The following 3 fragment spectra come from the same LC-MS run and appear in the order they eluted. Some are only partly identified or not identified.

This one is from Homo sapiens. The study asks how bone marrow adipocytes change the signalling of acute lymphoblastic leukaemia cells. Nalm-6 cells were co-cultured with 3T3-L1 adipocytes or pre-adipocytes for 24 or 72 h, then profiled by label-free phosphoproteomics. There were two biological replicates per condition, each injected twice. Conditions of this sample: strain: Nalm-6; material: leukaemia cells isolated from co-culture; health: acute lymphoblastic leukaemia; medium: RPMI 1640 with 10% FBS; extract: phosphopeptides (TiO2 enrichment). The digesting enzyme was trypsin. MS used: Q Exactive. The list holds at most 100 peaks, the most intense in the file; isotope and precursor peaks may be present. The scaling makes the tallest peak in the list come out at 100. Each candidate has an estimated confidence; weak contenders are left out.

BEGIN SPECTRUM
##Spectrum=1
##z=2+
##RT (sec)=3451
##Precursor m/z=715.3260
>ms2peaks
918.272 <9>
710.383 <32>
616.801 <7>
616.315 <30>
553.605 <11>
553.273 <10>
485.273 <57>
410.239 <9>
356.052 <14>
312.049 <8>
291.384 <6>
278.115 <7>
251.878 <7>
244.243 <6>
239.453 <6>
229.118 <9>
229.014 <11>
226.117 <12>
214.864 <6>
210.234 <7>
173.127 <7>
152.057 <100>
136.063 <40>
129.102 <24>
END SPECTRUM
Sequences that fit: no reliable match

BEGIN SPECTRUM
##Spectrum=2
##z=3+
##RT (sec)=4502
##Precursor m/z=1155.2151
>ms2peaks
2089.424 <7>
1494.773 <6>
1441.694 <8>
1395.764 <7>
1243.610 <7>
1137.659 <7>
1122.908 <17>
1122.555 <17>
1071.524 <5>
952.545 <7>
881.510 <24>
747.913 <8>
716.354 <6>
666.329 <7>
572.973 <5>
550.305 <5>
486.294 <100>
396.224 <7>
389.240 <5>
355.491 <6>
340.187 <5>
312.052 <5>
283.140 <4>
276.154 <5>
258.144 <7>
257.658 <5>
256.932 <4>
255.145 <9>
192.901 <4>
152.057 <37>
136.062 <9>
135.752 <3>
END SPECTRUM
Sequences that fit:
1) GPGAPGLAHLQESQAGS(+79.97)DTDVEEGKAPQAVPLEK	35%
2) GPGAPGLAHLQES(+79.97)QAGSDTDVEEGKAPQAVPLEK	35%
3) GPGAPGLAHLQESQAGSDT(+79.97)DVEEGKAPQAVPLEK	15%
Positional isomers that this scan does not fully resolve.
Explained peaks (best match): 255.145 a(4), 258.144 y(2)-18, 276.154 y(2), 283.140 b(4), 340.187 internal-PLE, 389.240 y(3), 396.224 internal-PQAV, 486.294 y(4), 550.305 b(7), 747.913 y(14)^2+, 881.510 y(8), 952.545 y(9), 1122.555 parent-98^3+, 1137.659 y(11), 1395.764 y(13)

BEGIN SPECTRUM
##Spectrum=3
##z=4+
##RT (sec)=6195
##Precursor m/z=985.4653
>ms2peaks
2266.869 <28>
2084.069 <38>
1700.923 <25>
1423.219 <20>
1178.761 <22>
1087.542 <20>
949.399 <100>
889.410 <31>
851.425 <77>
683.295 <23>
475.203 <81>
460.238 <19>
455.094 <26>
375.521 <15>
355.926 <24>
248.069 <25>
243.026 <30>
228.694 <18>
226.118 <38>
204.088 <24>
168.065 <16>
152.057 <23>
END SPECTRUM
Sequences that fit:
1) SC(+57.02)SSISTALPQVNEDLVSLPHQLPEASEPPQS(+79.97)PSEK	60%
Explained peaks: 226.118 internal-PQ, 248.069 b(2), 460.238 y(4), 475.203 y(8)^2+, 683.295 internal-PQVNED, 851.425 y(8)-98, 889.410 b(9)-18, 949.399 y(8)